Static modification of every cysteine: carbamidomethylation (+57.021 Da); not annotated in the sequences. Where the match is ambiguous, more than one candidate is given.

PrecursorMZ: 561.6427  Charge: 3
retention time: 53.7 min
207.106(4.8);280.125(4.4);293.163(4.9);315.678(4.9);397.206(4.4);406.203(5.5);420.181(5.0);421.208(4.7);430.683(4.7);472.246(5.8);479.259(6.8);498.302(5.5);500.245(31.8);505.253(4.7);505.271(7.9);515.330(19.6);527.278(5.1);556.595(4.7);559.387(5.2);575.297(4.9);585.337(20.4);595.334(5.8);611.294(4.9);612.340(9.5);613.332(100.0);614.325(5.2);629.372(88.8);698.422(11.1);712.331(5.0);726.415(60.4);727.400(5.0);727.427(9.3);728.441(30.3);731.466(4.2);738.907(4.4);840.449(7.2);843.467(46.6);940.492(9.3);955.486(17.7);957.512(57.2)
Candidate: RVDEIINDVNNLIR [0.99]
Mods: none
Molecular formula: C71H123N23O24
Calculated monoisotopic mass: 1681.9111 Da
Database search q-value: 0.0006
Protein: Elongation factor 2 (NEF87_001175, A0ABY6HN09)
Location: 174-187
Organism: Candidatus Lokiarchaeum
What each peak is:
y8^2+	479.259
y4-NH3	498.302
b4	500.245
y4	515.330
a5	585.337
y5-NH3	612.340
b5	613.332
y5	629.372
a6	698.422
b6	726.415
y6	728.441
b7	840.449
y7	843.467
y8-NH3	940.492
b8	955.486
y8	957.512

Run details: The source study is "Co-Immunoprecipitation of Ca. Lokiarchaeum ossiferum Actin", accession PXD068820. organism=Candidatus Lokiarchaeum ossiferum. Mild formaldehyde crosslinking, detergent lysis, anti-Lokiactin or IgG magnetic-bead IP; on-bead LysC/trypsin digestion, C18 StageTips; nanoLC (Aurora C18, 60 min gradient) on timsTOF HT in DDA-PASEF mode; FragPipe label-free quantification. Sample details: material: formaldehyde-crosslinked cell lysate; treatment: IgG beads (control); extract: immunoprecipitation, on-bead digest. Cleaved with trypsin. Data were collected on timsTOF HT.